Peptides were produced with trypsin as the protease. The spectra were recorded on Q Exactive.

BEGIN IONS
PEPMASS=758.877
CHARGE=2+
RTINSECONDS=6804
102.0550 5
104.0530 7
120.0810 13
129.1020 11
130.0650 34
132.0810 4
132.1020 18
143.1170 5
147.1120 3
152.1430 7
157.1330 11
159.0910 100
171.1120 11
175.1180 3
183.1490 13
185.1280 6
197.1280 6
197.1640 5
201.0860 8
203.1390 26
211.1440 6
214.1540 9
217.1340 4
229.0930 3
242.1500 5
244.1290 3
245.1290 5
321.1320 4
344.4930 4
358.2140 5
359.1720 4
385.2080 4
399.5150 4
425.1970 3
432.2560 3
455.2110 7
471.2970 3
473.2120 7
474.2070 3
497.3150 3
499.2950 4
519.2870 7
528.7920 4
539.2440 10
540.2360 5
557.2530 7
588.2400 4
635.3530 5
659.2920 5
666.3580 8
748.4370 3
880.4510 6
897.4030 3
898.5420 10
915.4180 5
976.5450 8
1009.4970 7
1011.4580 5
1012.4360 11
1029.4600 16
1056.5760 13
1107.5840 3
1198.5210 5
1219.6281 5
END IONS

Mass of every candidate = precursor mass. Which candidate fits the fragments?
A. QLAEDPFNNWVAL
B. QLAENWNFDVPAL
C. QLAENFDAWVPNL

A (QLAEDPFNNWVAL). Matches among the b and y ions: 6 for A, 3 for B and 2 for C.

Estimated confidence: very high
Annotated peaks: 102.0550 -> imm E, 120.0810 -> imm F, 132.1020 -> y1, 143.1170 -> int VA-CO, 159.0910 -> imm W, 171.1120 -> int VA, 185.1280 -> y2-H2O, 201.0860 -> int AE, 203.1390 -> y2, 214.1540 -> a2, 217.1340 -> int PF-CO, 229.0930 -> int NN, 242.1500 -> b2, 245.1290 -> int PF, 359.1720 -> int PFN, 425.1970 -> b4-NH3, 473.2120 -> int PFNN, 539.2440 -> b5-H2O, 540.2360 -> b5-NH3, 557.2530 -> b5, 659.2920 -> int PFNNW, 897.4030 -> b8-H2O, 915.4180 -> b8, 1011.4580 -> b9-H2O, 1012.4360 -> b9-NH3, 1029.4600 -> b9, 1198.5210 -> b10-NH3